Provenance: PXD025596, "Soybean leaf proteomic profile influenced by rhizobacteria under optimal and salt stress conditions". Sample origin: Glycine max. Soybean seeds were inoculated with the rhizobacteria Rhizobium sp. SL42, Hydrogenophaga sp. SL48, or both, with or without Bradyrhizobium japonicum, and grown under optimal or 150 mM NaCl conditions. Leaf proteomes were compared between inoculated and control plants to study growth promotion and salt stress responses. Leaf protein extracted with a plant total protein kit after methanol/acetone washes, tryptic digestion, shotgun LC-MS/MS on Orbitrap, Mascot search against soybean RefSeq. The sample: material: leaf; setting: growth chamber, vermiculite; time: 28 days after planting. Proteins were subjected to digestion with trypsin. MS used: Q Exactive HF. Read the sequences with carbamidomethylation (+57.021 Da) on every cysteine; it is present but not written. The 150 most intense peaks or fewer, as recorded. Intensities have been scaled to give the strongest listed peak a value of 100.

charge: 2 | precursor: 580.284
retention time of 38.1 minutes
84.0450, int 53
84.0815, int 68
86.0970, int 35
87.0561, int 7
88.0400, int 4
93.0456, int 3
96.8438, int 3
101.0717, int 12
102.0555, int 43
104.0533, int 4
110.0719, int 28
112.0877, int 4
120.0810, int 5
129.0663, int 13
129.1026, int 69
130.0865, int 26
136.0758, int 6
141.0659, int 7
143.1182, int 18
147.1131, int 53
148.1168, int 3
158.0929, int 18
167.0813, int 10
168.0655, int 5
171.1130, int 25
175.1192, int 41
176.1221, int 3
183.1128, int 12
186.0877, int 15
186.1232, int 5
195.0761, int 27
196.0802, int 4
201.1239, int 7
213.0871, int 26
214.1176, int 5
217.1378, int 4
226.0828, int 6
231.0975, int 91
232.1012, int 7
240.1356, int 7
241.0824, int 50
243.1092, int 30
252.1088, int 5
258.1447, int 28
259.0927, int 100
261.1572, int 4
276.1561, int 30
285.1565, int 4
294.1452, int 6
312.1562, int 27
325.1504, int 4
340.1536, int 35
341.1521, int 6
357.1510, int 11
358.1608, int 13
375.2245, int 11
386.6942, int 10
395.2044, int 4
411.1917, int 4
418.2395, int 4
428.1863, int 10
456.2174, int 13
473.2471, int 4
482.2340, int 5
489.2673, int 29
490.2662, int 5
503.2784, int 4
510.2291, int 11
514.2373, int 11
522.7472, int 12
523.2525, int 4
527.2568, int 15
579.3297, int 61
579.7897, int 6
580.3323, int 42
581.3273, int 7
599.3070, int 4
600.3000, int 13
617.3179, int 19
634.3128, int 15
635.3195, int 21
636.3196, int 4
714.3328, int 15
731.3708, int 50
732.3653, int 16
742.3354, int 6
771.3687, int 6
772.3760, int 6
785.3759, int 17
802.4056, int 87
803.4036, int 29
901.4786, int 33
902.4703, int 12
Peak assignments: y1 +K at 147.1131, y2 +E at 276.1561, y3 +V at 375.2245, y4 +N at 489.2673, y6 +NQ at 731.3708, y7 +A at 802.4056, y8 +V at 901.4786, b2 +EE at 259.0927, b3 +V at 358.1608, y1-18 at 129.1026, y1-17 at 130.0865, y2-18 at 258.1447, y5-17 at 600.3000, y7-17 at 785.3759, b2-18 at 241.0824, b3-18 at 340.1536, b4-18 at 411.1917, a1 at 102.0555, a2 at 231.0975, internal-VA-28 at 143.1182, internal-AN-28 at 158.0929, internal-VA at 171.1130, internal-AN at 186.0877, internal-NV-28 at 186.1232, internal-NV at 214.1176, internal-NQ at 243.1092, internal-VAN at 285.1565, internal-NQN at 357.1510, internal-ANQN at 428.1863, internal-NQNV at 456.2174, E-18 immonium at 84.0450, K-17 immonium at 84.0815, N immonium at 87.0561, Q immonium at 101.0717, y1 isotope at 148.1168, a2 isotope at 232.1012, y4 isotope at 490.2662, y7 isotope at 803.4036
Leading candidate: EEVANQNVEK - confident, 99%
Formula: C47H78N14O20; Theoretical neutral mass: 1158.5517 Da; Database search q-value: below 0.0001; Neutral mass: 1158.553 Da; Residues whose order the peaks leave open: N5-Q6